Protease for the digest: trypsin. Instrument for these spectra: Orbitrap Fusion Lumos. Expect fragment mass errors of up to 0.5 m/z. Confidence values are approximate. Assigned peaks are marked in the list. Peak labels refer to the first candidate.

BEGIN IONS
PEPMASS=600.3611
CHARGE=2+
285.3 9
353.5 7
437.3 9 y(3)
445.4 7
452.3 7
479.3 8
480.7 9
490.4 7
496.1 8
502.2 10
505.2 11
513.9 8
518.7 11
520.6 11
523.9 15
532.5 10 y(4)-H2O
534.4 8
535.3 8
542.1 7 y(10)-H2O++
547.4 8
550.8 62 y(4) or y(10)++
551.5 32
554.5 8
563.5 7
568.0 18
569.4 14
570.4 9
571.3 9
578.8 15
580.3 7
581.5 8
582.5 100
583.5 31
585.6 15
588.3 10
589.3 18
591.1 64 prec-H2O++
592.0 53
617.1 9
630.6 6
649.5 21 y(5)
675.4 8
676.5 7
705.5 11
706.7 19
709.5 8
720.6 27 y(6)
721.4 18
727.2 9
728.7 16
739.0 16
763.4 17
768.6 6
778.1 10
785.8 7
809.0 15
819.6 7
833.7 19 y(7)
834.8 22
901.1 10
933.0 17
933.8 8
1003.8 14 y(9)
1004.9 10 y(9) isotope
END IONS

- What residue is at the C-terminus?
  Arginine, i.e. R.

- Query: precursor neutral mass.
  The value is 1198.708 Da, the product of (m/z − 1.00728) and 2.

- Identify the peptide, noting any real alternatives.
  * VPAVLAVLFDR | near certain, 99%

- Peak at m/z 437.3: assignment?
  m/z 437.3 is y(3): the last 3 residues (FDR), charge 1+.

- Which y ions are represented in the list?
  y3, y5, y6, y7 and y9.